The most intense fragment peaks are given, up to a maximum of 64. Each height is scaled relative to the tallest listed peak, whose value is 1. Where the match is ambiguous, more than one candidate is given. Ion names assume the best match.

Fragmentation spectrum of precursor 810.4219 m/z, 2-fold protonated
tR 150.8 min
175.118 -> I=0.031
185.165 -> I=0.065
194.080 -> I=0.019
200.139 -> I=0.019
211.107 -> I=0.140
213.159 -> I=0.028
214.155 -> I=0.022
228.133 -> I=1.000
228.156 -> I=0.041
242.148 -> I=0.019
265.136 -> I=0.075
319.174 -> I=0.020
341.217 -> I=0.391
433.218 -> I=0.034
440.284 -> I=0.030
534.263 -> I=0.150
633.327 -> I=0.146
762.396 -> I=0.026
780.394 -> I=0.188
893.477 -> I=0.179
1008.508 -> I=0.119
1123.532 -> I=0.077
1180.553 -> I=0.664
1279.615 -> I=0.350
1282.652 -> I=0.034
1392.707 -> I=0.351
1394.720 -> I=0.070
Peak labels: 228.13 [b2], 1180.55 [y11], 341.22 [b3], 1392.71 [y13], 1279.62 [y12], 780.39 [y7], 893.48 [y8], 534.26 [y5], 633.33 [y6], 211.11 [b2-NH3], 1008.51 [y9], 1123.53 [y10], 185.17 [int LV-CO], 433.22 [y4], 175.12 [y1], 440.28 [b4], 213.16 [int LV], 762.40 [y7-H2O], 214.16 [int QL-CO], 319.17 [y3], 242.15 [int QL], 200.14 [a2]
Top hit: VQLVGDDLFVTNGSR (almost certain, 99%)
Modified residues: none | Monoisotopic mass: 1618.8315 Da | Share of listed intensity explained: 94% | Precursor neutral mass: 1618.829 Da

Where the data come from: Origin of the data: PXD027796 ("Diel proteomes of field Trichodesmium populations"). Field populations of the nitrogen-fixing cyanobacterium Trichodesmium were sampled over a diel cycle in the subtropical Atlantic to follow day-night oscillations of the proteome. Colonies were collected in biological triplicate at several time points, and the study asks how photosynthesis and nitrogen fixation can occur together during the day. Experimental condition: organism: Trichodesmium; material: colonies of mixed morphology; setting: open ocean surface, subtropical Atlantic; extract: SDS protein extract, tryptic digest. Digestion protease: trypsin. Measured on Q Exactive HF.